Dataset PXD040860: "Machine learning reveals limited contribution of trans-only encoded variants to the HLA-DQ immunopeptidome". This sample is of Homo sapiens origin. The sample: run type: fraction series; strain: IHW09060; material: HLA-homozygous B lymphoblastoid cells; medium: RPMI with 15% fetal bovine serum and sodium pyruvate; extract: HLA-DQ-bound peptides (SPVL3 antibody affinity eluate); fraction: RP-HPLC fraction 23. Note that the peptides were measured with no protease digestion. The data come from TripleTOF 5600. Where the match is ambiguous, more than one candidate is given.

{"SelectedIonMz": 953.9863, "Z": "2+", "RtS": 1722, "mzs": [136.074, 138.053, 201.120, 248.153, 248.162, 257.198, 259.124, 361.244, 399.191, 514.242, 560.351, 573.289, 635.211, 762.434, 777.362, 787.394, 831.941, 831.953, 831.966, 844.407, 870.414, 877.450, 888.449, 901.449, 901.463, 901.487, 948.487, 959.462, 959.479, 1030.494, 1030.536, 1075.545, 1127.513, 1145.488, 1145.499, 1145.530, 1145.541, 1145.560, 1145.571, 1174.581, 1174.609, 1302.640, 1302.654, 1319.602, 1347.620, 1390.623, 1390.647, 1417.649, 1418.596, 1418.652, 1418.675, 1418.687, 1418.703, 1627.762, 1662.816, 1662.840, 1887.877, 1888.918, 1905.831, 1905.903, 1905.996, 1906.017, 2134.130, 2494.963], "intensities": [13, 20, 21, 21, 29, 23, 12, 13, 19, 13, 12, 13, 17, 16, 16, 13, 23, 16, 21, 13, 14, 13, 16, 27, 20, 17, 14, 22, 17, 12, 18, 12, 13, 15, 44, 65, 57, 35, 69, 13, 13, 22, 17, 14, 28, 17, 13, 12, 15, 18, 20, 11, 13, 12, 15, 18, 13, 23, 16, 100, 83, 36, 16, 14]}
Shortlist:
#1 EDLRSWTAADMAAQITK - near certain, 99%
Elemental formula: C81H131N23O28S
Precursor mass error: +17.1 ppm
Bonds covered: 11 of 16
Measured neutral mass: 1905.958 Da
Peak labels: 248.162 = y2 | 361.244 = y3 | 514.242 = b4 | 560.351 = y5 | 573.289 = b10^2+ | 762.434 = y7 | 787.394 = b6 | 831.941 = y15^2+ | 870.414 = b7-H2O | 877.450 = y8 | 888.449 = b7 | 948.487 = y9 | 959.462 = b8 | 1030.494 = b9 | 1127.513 = b10-H2O | 1145.530 = b10 | 1319.602 = a12 | 1347.620 = b12 | 1390.647 = a13 | 1418.652 = b13 | 1662.840 = y15